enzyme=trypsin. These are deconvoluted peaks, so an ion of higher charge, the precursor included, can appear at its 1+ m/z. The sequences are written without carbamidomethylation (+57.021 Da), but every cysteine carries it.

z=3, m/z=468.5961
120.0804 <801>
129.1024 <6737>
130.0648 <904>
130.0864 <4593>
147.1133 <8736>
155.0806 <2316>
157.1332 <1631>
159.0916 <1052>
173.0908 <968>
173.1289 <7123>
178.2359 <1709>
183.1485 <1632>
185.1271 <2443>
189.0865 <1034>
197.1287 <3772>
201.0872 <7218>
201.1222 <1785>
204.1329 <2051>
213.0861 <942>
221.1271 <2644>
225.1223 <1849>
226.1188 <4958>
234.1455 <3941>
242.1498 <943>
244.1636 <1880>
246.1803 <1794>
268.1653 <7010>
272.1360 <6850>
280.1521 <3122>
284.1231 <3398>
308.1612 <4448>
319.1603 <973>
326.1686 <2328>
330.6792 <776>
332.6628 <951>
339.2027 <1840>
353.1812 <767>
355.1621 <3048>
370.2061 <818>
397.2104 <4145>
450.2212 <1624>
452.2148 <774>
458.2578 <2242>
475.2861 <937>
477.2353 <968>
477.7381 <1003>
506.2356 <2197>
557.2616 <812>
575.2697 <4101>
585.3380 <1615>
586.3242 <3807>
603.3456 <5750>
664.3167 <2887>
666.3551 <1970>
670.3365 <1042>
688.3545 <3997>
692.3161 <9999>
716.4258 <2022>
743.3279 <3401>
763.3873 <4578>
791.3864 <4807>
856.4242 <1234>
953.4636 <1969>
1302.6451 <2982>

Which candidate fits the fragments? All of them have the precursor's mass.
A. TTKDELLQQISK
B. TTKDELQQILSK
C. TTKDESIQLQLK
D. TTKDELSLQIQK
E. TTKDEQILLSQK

A (TTKDELLQQISK). Series b and y, matched ions: 7 for A, 5 for B, 2 for C, 4 for D and 3 for E.

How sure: near certain
Identified fragments:
y1-H2O 129.1024
y1-NH3 130.0864
y1 147.1133
y2 234.1455
y4-NH3 458.2578
y4 475.2861
b5-H2O 557.2616
b5 575.2697
y5-H2O 585.3380
y5-NH3 586.3242
y5 603.3456
b6-H2O 670.3365
b6 688.3545
y6 716.4258